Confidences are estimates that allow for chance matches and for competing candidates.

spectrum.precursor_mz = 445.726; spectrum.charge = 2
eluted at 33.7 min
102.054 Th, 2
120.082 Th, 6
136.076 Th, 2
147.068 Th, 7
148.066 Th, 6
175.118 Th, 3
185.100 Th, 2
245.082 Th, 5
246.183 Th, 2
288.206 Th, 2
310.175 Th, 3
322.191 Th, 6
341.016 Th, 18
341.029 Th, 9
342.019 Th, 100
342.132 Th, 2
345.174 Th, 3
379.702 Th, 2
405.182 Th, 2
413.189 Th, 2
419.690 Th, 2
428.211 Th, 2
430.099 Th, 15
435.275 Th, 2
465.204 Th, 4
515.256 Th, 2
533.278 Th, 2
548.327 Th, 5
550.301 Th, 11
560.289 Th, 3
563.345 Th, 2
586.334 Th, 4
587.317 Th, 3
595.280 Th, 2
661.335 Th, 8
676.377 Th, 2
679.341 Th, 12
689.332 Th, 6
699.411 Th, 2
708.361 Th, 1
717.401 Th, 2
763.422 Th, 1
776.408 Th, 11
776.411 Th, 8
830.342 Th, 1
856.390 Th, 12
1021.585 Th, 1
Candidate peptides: {"NPEDIFR": "strong, 90%"}
PTMs: none | Formula: C39H59N11O13 | Explained intensity: 22% | Cleavages seen: 6 of 6 | Protein: DNAJB8 isoform 1 (DNAJB8, A0A6D2WPZ5) | Protein positions: 95-101 | Taxon: Pan troglodytes | Observed mass: 889.437 Da | Order taken from the database: none
Fragment annotation: y1 (175.118) | y2 (322.191) | y3 (435.275) | y4 (550.301) | y5 (679.341) | y6 (776.408) | y4-NH3 (533.278) | y5-H2O (661.335) | y6-H2O^2 (379.702) | int. PED (342.132) | Imm-E (102.054) | Imm-F (120.082)

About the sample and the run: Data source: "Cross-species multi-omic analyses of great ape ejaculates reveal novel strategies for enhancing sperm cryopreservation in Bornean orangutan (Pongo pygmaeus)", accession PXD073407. Species listed for the study: Pan troglodytes and Pongo pygmaeus. Sample details: material: sperm cells. Proteolysis: trypsin. MS used: Orbitrap Fusion.